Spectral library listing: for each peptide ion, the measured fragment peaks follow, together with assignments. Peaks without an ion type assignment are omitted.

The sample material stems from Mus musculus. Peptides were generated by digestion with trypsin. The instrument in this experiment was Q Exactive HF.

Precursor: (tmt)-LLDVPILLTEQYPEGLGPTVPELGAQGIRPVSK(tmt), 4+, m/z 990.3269
136.076	10	imm Y
155.082	9	internal GP
181.097	13	internal PT-18
197.129	8	internal VP
199.108	19	internal PT
227.103	28	internal PE
230.170	19	whole tag
231.098	14	internal TE
238.119	16	internal GPT-18
256.129	16	internal GPT
284.124	45	internal PEG
310.213	12	y6(3+)
324.228	7	internal PIL
343.254	11	b1
359.156	10	internal TEQ
369.214	20	internal LGPT
397.208	12	internal PEGL
456.338	8	b2
571.366	82	b3
659.430	16	y4
670.435	100	b4
677.923	10	y11(2+)
767.487	14	b5
790.971	67	y13(2+)
840.506	7	y14(2+)
852.577	8	a6
880.572	78	b6
939.556	18	y16(2+)
968.066	24	y17(2+)
993.656	42	b7
1106.740	15	b8
1166.167	10	y21(2+)
1241.754	10	y10
1580.934	41	y13
Match confidence: 99%

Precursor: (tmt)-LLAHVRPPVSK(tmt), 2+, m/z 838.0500
110.072	11	imm H
230.170	100	whole tag
315.259	20	a1
343.254	38	b1
376.276	21	y1
428.344	5	a2
456.339	33	b2
463.308	13	y2
527.376	34	b3
544.366	18	y3-18
636.443	9	a4
664.436	32	b4
756.483	60	y5
763.504	15	b5
829.531	23	precursor-17(2+)
895.558	12	y6-17
902.580	16	b6-17
912.583	6	y6
919.605	13	b6
1011.655	5	y7
1148.708	9	y8
1219.748	13	y9
1332.834	12	y10
Match confidence: 99%